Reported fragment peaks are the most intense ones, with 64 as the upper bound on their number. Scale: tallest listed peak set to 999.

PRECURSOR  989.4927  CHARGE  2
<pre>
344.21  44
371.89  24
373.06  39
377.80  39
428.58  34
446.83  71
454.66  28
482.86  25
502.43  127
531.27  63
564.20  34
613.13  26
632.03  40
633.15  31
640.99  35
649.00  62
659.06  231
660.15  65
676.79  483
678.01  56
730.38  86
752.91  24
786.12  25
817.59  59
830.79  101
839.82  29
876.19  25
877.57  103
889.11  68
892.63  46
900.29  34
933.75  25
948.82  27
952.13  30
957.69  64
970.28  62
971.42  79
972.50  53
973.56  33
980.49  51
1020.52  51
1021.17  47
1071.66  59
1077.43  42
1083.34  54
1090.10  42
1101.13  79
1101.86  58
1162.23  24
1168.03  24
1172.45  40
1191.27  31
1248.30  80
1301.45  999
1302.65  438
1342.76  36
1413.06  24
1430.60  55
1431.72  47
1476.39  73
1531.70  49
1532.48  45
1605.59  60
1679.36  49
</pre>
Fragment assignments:
373.06	y3
502.43	y4
730.38	y6
877.57	y7
1301.45	y11
1430.60	y12
1531.70	y13
839.82	y14++
446.83	b3
889.11	b7
1248.30	b10
1476.39	b12
1605.59	b13
830.79	y14-H2O++
659.06	b5-H2O
970.28	b8-H2O
1083.34	b9-H2O
649.00	a5
980.49	prec-H2O++
660.15	b5-H2O 13C
1302.65	y11 13C
1431.72	y12 13C
Proposed sequence: WLM(+15.99)TEPDVLFLDEPTR
Conf.: 0.99
PTMs: oxidation on M3; Error: +7.8 ppm; Share of listed intensity explained: 58%; Backbone bonds with an ion: 9 of 15; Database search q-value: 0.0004; Species: Trichococcus patagoniensis; Neutral mass: 1976.971 Da; Residues whose order the peaks leave open: W1-L2, P6-D7, V8-L9, L11-D12, P14-R16

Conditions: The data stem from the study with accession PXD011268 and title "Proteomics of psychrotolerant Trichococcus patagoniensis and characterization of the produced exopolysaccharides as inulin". The biological material was derived from Trichococcus patagoniensis. Proteolysis was carried out with trypsin. Acquisition: CID on LTQ Orbitrap. Low-resolution MS/MS; allow 0.5 m/z on fragment masses.